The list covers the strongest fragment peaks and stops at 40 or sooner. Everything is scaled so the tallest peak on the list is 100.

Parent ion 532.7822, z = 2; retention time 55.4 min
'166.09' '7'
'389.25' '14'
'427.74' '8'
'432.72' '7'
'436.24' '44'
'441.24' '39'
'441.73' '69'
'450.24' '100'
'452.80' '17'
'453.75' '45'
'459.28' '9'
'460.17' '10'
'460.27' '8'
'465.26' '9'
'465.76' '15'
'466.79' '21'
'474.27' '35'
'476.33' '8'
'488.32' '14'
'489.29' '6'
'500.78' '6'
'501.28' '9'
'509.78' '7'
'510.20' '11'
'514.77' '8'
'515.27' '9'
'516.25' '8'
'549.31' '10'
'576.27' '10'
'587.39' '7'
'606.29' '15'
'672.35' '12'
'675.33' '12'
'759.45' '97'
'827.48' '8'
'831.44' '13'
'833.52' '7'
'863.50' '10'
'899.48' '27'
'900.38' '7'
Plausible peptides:
* GTM(ox)PLRNIF: 0.99
Modified residues: oxidation on M3 | Theoretical neutral mass: 1063.5485 Da | Backbone bonds with an ion: 5 of 8 | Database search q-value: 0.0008 | From protein: Very-long-chain enoyl-CoA reductase (TECR, Q9NZ01) | Protein positions: 154-162 | Taxon: Homo sapiens
Fragment matches:
166.09,y(1)+
441.24,b(8)-H2O++
441.73,b(8)-NH3++
450.24,b(8)++
453.75,y(7)++
500.78,p-CH4SO++
516.25,b(5)+
549.31,y(4)+
672.35,b(6)+
759.45,y(6)+
899.48,b(8)+

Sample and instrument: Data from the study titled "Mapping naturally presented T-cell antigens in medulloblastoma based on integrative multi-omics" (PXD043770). Organism of origin: Homo sapiens. Recorded for this sample: material: brain tumor tissue; clinical group: medulloblastoma; extract: HLA class I immunoprecipitation (W6/32). The experiment did not involve protease digestion of the sample. Setup: Orbitrap Fusion Lumos, CID.